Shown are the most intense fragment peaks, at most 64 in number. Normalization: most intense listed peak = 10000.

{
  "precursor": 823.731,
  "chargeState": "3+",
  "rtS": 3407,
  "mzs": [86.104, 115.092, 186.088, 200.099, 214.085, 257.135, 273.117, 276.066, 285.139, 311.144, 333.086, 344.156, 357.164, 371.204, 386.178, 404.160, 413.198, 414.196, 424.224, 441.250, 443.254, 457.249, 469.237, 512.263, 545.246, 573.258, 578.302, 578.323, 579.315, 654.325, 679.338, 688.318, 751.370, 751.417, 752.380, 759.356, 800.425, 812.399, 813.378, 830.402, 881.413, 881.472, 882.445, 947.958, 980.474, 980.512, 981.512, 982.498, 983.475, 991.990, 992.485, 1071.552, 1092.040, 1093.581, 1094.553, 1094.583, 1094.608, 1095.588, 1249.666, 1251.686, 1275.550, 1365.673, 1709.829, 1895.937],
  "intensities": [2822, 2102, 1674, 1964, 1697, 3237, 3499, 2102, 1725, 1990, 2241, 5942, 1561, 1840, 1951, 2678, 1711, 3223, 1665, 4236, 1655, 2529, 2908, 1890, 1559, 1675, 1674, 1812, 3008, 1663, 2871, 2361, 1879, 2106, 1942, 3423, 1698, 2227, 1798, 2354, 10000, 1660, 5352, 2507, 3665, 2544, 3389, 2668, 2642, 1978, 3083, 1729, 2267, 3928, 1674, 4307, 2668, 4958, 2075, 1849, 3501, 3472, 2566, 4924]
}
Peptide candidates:
- AAGSSLSGQASC(cam)DGVLVMVTHFFK - 90%
Mods: carbamidomethylation on C12 | Intensity explained: 22% | Bonds covered: 8 of 23 | Neutral mass: 2468.171 Da
Explained peaks: 200.099 -> b3; 424.224 -> y3-NH3; 441.250 -> y3; 469.237 -> b6-H2O; 578.302 -> y4; 759.356 -> b9; 812.399 -> b10-H2O; 813.378 -> b10-NH3; 830.402 -> b10; 983.475 -> y18-NH3^2+; 991.990 -> y18^2+; 992.485 -> y18^2+ M+1; 1092.040 -> y20^2+; 1895.937 -> y17

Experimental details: Sample details: organism: Helicobacter pylori. Proteins were subjected to digestion with trypsin.